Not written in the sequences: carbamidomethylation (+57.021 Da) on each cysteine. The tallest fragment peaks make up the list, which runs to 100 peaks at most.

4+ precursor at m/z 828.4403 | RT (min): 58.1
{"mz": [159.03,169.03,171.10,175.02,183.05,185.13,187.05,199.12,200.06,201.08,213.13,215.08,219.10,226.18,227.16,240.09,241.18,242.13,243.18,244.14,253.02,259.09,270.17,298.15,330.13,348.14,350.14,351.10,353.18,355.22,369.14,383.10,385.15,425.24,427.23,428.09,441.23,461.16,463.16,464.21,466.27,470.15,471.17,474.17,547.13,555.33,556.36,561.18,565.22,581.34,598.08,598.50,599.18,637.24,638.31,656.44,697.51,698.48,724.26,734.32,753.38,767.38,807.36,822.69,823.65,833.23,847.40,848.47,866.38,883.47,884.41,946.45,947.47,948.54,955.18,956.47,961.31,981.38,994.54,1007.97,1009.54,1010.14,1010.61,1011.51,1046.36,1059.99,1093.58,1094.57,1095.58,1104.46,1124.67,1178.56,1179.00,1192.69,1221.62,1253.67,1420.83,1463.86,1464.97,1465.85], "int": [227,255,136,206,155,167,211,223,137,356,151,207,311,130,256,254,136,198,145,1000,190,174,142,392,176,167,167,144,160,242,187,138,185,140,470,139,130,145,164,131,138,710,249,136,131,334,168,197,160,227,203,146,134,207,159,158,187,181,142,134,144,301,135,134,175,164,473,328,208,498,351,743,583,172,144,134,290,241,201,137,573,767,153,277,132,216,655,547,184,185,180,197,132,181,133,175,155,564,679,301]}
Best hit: LPHDPTADVFVTPAEEKPIEIQWVKPEPK - 0.99
PTMs: none | Calculated monoisotopic mass: 3309.7285 Da | Intensity explained: 42% | Backbone bonds with an ion: 17 of 28 | From protein: Ribosome biogenesis protein BRX1 homolog (BRIX1, Q8TDN6) | Residues: 298-326 | Measured neutral mass: 3309.732 Da | Stretches of unproven order: L1-H3, P5-D8, A14-K17, P18-I19, V24-K25, P28-K29
Identified fragments:
159.03  Imm-W
183.05  a2
187.05  y3 2+
226.18  y2-H2O
227.16  y2-NH3
244.14  y2
348.14  b3
355.22  y3-H2O
463.16  b4
470.15  y4
471.17  y4 13C
581.34  y5-NH3
697.51  y6
767.38  b21 3+
847.40  b8
848.47  b8 13C
883.47  y7
884.41  y7 13C
946.45  b9
961.31  y16 2+
994.54  y8-NH3
1009.54  y17 2+
1011.51  y8
1059.99  y18 2+
1093.58  b10
1094.57  b10 13C
1124.67  y9
1192.69  b11
1253.67  y10
1463.86  y12

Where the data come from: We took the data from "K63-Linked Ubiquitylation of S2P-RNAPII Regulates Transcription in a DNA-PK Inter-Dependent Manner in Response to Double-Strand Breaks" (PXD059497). Sampled organism(s): Homo sapiens. Conditions of this sample: strain: U2OS; material: cell lysate immunoprecipitate; treatment: neocarzinostatin; time: 2 h; antibody: S2P-RNAPII; extract: immunoprecipitation, on-bead digestion. The sample was digested using trypsin. Acquisition: HCD on Orbitrap Fusion Lumos. Low-resolution MS/MS; allow 0.5 m/z on fragment masses.